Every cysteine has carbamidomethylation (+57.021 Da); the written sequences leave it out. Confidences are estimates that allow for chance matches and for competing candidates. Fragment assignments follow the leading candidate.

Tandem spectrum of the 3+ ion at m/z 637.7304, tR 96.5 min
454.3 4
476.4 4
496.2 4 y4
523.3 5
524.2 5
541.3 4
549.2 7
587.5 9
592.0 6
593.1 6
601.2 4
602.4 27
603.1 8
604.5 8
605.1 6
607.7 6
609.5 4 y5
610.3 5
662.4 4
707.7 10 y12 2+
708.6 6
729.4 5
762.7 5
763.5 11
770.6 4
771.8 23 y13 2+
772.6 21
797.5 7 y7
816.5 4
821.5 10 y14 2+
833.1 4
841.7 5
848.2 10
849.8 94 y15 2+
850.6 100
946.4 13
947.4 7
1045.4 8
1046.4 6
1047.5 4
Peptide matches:
- VLGVQR(+10.01)PLLQSTIIVEK(+8.01) (confidence 99%)
Chemical formula: C74[13C]12H153N17[15N]6O24
Calculated monoisotopic mass: 1910.1684 Da
Precursor error: +0.5 ppm
Bonds covered: 7 of 16
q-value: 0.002
Protein: Exocyst complex component 4 (EXOC4, Q96A65)
Protein positions: 569-585
Species: Homo sapiens
Order not shown by the fragments: V1-L2, R6-Q10, S11-T12, I14-K17

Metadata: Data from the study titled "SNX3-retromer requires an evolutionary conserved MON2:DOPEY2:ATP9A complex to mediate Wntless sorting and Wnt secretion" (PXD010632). The sample was sourced from Homo sapiens. Experimental condition: strain: RPE-1; material: cell lysate; extract: GFP nanotrap immunoprecipitation; silac channels: GFP (light), GFP-SNX3 (medium), GFP-SNX12 (heavy). The enzyme used for digestion was trypsin. Acquisition details: instrument LTQ Orbitrap Velos, fragmentation CID. Fragment tolerance: 0.5 m/z.